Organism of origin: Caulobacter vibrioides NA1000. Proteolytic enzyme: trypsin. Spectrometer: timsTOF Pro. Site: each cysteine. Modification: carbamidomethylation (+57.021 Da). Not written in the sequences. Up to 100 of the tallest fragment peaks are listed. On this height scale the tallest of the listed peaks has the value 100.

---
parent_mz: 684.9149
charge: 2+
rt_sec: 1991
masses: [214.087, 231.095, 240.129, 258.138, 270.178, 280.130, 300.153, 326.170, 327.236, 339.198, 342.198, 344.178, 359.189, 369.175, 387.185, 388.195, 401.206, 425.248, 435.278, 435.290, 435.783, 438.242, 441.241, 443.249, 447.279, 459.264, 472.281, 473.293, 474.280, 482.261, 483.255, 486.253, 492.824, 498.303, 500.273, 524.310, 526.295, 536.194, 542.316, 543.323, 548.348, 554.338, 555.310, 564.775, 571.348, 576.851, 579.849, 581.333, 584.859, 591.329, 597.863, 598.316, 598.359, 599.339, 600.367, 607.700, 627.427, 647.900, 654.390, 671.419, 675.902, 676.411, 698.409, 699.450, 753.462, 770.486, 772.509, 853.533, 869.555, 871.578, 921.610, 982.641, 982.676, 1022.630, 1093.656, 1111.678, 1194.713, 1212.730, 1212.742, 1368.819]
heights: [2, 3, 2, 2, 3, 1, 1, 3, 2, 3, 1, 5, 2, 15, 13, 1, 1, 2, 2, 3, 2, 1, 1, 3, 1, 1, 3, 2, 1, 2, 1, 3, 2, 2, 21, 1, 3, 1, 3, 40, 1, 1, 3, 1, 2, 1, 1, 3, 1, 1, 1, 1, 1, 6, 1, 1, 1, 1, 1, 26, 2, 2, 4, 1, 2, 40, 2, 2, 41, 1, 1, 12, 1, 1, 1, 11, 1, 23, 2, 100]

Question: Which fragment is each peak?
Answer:
ion	m/z
int TE	231.095
int TEI-H2O	326.170
int TEI	344.178
a4	359.189
b4-H2O	369.175
b4	387.185
y8(2+)	435.278
int VTEI	443.249
b5-H2O	482.261
b5	500.273
y5-NH3	526.295
y5	543.323
a6	571.348
b6-H2O	581.333
b12(2+)	597.863
y11-NH3(2+)	598.359
b6	599.339
y12-NH3(2+)	647.900
y6-NH3	654.390
y6	671.419
p-H2O(2+)	675.902
p-NH3(2+)	676.411
b7	698.409
y7-NH3	753.462
y7	770.486
y8	869.555
y9	982.641
b10	1022.630
y10-H2O	1093.656
y10	1111.678
b12	1194.713
y11	1212.730
p	1368.819

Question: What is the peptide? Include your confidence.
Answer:
1. GVTEIVVKPVTAR, secure, 99%

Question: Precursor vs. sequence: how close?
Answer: Compared with the calculated m/z (684.9141), the error amounts to +1.2 ppm.

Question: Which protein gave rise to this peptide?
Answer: Single domain receiver protein CleC (cleC, A0A0H3CBT5), residues 106 to 118.

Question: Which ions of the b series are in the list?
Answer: b4, b5, b6, b7, b10 and b12.

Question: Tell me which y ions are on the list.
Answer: y5, y6, y7, y8, y9, y10 and y11.